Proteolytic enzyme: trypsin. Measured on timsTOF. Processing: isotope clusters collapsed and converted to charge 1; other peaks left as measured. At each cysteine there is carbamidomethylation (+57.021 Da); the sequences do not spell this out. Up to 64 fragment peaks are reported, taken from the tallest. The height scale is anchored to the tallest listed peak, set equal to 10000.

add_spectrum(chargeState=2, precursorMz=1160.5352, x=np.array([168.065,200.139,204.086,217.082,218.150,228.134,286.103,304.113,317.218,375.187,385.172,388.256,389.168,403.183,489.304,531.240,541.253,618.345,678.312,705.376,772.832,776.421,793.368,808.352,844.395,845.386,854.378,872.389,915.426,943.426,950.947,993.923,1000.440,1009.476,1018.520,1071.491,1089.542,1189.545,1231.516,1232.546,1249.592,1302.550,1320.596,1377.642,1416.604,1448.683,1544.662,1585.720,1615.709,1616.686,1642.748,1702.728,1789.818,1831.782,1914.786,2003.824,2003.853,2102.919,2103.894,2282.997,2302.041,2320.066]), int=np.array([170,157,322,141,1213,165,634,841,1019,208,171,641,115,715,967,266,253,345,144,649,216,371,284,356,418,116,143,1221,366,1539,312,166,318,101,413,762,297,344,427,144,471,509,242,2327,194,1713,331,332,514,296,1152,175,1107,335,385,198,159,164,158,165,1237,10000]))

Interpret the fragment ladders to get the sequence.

With m/z 1160.5352 and charge 2+, the precursor has a neutral mass of 2319.056 Da.

y series from the C-terminal end, starting value H2O + H+ (19.018):
y2 218.150: +199.132 = a mass that would fit A + K
y3 317.218: +99.068 = V
y4 388.256: +71.038 = A
y5 489.304: +101.048 = T
y6 618.345: +129.041 = E
y7 705.376: +87.031 = S
y8 776.421: +71.045 = A
y10 1018.520: +242.099 = a mass that would fit N + Q
y11 1089.542: +71.022 = A
y12 1249.592: +160.050 = C(+57.02)
y? 1377.642: +128.050 = a mass that would fit Q, or A + G
y? 1448.683: +71.041 = A
y? 1642.748: +194.065 = a mass that would fit G + H
y? 1789.818: +147.070 = F
From the last y ion to the intact peptide (MH+): 530.25 = an open gap

b ions read from the N-terminal end; the starting point is a proton (1.007):
b? 304.113: +303.106 = an open gap
b? 403.183: +99.070 = V
b? 531.240: +128.057 = Q
b? 678.312: +147.072 = F
b? 872.389: +194.077 = a mass that would fit G + H
b? 943.426: +71.037 = A
b? 1000.440: +57.014 = G
b? 1071.491: +71.051 = A
b? 1231.516: +160.025 = C(+57.02)
b? 1302.550: +71.034 = A
b? 1416.604: +114.054 = N
b? 1544.662: +128.058 = Q
b? 1615.709: +71.047 = A
b? 1702.728: +87.019 = S
b? 1831.782: +129.054 = E
b? 2003.853: +172.071 = a mass that would fit A + T
b? 2102.919: +99.066 = V
(MH+ - H2O) less the final b ion: 199.13 = a mass that would fit A + K

Sequence with mass gaps: [gap 303.106]VQF[gap 194.077]AGACANQASETAV[gap 199.132].

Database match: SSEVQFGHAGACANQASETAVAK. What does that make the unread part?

SSE accounts for the 303.106 gap (calc. 303.107).
GH accounts for the 194.077 gap (calc. 194.080).
AK accounts for the 199.132 gap (calc. 199.132).
The whole peptide comes to 2319.055 Da, against 2319.056 measured.

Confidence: confident, 99%
Fragment annotation:
200.139 y2-H2O+
217.082 internal SE
218.150 y2+
228.134 internal VQ
286.103 b3-H2O+
304.113 b3+
317.218 y3+
375.187 a4+
385.172 b4-H2O+
388.256 y4+
389.168 internal ASET
403.183 b4+
489.304 y5+
531.240 b5+
618.345 y6+
678.312 b6+
705.376 y7+
772.832 b15++
776.421 y8+
793.368 y16++
808.352 b16++
844.395 a8+
854.378 b8-H2O+
872.389 b8+
915.426 a9+
943.426 b9+
950.947 y19-NH3++
993.923 b20-NH3++
1000.440 b10+
1018.520 y10+
1071.491 b11+
1089.542 y11+
1231.516 b12+
1232.546 y12-NH3+
1249.592 y12+
1302.550 b13+
1377.642 y14+
1416.604 b14+
1448.683 y15+
1544.662 b15+
1585.720 y16+
1615.709 b16+
1642.748 y17+
1702.728 b17+
1789.818 y18+
1831.782 b18+
1914.786 b19-H2O+
2003.853 b20+
2102.919 b21+
2320.066 precursor+